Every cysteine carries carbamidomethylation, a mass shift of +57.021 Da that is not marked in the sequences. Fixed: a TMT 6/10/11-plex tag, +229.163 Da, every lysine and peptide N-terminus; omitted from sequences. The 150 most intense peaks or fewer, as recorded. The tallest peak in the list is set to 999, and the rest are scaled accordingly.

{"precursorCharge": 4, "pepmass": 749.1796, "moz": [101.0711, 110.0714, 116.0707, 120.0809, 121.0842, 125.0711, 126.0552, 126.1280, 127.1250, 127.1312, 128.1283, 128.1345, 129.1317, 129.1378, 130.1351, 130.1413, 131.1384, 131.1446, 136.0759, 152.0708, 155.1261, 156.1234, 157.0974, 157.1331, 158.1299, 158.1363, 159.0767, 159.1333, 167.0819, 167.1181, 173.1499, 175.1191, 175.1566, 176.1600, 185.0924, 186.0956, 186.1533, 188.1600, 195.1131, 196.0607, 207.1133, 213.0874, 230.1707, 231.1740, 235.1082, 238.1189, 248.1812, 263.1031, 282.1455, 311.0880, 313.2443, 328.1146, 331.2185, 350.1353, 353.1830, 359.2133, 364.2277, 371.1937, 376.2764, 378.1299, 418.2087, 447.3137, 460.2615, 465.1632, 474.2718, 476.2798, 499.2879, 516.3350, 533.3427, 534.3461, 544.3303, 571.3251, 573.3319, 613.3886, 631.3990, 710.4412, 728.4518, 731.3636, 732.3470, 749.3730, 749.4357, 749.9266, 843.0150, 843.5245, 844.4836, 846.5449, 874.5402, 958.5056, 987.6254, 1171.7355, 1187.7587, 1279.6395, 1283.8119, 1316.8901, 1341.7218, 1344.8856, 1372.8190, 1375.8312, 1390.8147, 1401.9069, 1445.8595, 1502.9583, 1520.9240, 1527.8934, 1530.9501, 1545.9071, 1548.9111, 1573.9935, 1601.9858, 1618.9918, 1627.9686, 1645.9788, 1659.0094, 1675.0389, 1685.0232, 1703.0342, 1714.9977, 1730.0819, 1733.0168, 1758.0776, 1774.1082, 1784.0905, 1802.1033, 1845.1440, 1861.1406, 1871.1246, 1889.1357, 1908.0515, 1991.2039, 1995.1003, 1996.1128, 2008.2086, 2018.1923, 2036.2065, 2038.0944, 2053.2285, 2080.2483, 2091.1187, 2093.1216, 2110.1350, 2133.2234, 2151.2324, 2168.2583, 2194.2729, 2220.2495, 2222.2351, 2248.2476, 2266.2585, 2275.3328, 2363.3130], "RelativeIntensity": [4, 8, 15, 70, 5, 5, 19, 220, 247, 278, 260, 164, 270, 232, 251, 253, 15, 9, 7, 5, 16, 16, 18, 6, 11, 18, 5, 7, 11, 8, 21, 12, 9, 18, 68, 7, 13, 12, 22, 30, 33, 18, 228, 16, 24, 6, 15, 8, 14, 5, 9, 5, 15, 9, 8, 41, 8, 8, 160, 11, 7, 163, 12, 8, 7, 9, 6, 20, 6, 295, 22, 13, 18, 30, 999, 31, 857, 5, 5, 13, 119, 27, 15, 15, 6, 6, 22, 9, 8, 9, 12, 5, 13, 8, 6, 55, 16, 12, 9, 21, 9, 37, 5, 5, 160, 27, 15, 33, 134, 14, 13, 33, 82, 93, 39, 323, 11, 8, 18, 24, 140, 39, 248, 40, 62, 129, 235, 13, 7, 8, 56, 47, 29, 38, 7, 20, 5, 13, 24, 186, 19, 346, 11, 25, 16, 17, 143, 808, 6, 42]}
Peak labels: 376.2764 is y1 +K, 447.3137 is y2 +A, 534.3461 is y3 +S, 631.3990 is y4 +P, 728.4518 is y5 +P, 958.5056 is y7 +DD, 359.2133 is b1 +E, 460.2615 is b2 +T, 874.5402 is b4 +GK, 987.6254 is b5 +L, 1344.8856 is b6 +K, 1401.9069 is b7 +G, 1530.9501 is b8 +E, 1601.9858 is b9 +A, 1703.0342 is b10 +T, 1802.1033 is b11 +V, 1889.1357 is b12 +S, 2036.2065 is b13 +F, 2151.2324 is b14 +D, 2266.2585 is b15 +D, 2363.3130 is b16 +P, 516.3350 is y3-H2O, 613.3886 is y4-H2O, 710.4412 is y5-H2O, 1685.0232 is b10-H2O, 843.0150 is b10-H2O^2, 1784.0905 is b11-H2O, 1871.1246 is b12-H2O, 2018.1923 is b13-H2O, 2133.2234 is b14-H2O, 2248.2476 is b15-H2O, 331.2185 is a1, 846.5449 is a4, 1316.8901 is a6, 1502.9583 is a8, 1573.9935 is a9, 1675.0389 is a10, 1774.1082 is a11, 1861.1406 is a12, 2008.2086 is a13, 157.0974 is int PS-CO, 159.0767 is int TG, 167.0819 is int PS-H2O, 167.1181 is int PP-CO, 185.0924 is int PS, 195.1131 is int PP, 207.1133 is int SF-CO, 213.0874 is int DP, 235.1082 is int SF, 263.1031 is int FD, 282.1455 is int PPS, 328.1146 is int DDP, 350.1353 is int SFD, 353.1830 is int PPSA, 378.1299 is int FDD, 465.1632 is int SFDD, 544.3303 is int KGE, 120.0809 is imm F, 230.1707 is intact tag, 126.1280 is tag reporter, 127.1250 is tag reporter, 127.1312 is tag reporter, 128.1283 is tag reporter, 128.1345 is tag reporter, 129.1317 is tag reporter, 129.1378 is tag reporter, 130.1351 is tag reporter, 130.1413 is tag reporter, 131.1384 is tag reporter, 131.1446 is tag reporter, 121.0842 is imm F iso1, 186.0956 is int PS iso1, 231.1740 is intact tag iso1
Assignment: ETGKLKGEATVSFDDPPSAK
Estimated confidence: high
Modifications: only the fixed ones
Molecular formula: C122[13C]16H225N27[15N]4O41
Theoretical neutral mass: 2992.6892 Da
Precursor mass error: +0.0 ppm
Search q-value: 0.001
Taxon: Homo sapiens
Precursor neutral mass: 2992.689 Da

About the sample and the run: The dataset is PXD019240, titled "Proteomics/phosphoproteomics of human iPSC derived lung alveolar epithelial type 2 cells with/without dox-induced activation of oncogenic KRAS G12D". The sample analysed here came from Homo sapiens. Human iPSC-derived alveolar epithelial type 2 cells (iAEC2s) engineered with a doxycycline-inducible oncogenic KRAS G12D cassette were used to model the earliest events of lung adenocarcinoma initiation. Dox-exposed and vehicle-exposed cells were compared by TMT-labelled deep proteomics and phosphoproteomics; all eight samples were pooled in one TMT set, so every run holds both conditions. Recorded for this sample: strain: iPSC line with NKX2-1 GFP and SFTPC tdTomato reporters; material: iPSC-derived alveolar epithelial type 2 cells; genotype: doxycycline-inducible KRAS G12D in AAVS1; extract: whole proteome; tmt mix: doxycycline vs vehicle. Digestion enzyme: trypsin. These spectra were measured on Q Exactive HF-X. These are deconvoluted peaks, so an ion of higher charge, the precursor included, can appear at its 1+ m/z.